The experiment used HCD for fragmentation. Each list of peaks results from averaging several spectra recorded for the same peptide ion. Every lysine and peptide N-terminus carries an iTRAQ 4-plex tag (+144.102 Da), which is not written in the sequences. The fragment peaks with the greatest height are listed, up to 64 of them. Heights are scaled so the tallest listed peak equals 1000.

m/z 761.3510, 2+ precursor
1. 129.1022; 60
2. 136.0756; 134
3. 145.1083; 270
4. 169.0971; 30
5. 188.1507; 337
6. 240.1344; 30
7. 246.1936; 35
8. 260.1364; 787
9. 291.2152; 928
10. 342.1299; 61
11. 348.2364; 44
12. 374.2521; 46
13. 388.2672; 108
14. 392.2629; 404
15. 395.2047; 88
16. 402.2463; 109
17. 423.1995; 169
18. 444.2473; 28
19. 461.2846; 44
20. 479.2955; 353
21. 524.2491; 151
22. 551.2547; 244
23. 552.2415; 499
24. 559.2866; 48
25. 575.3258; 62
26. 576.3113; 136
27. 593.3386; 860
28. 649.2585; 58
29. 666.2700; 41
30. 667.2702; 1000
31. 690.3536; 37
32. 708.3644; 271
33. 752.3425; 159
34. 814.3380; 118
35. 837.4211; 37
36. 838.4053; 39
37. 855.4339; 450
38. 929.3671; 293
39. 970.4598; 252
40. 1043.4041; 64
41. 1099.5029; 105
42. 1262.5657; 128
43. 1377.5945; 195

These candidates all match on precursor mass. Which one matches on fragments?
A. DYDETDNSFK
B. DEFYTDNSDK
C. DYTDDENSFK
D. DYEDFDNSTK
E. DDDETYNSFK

Answer: D

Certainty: secure
Ions assigned: 136.0756 -> Imm-Y, 145.1083 -> whole tag, 260.1364 -> b1, 291.2152 -> y1, 374.2521 -> y2-H2O, 392.2629 -> y2, 395.2047 -> a2, 423.1995 -> b2, 461.2846 -> y3-H2O, 479.2955 -> y3, 524.2491 -> a3, 552.2415 -> b3, 575.3258 -> y4-H2O, 576.3113 -> y4-NH3, 593.3386 -> y4, 649.2585 -> b4-H2O, 667.2702 -> b4, 690.3536 -> y5-H2O, 708.3644 -> y5, 752.3425 -> p-H2O++, 814.3380 -> b5, 837.4211 -> y6-H2O, 838.4053 -> y6-NH3, 855.4339 -> y6, 929.3671 -> b6, 970.4598 -> y7, 1043.4041 -> b7, 1099.5029 -> y8, 1262.5657 -> y9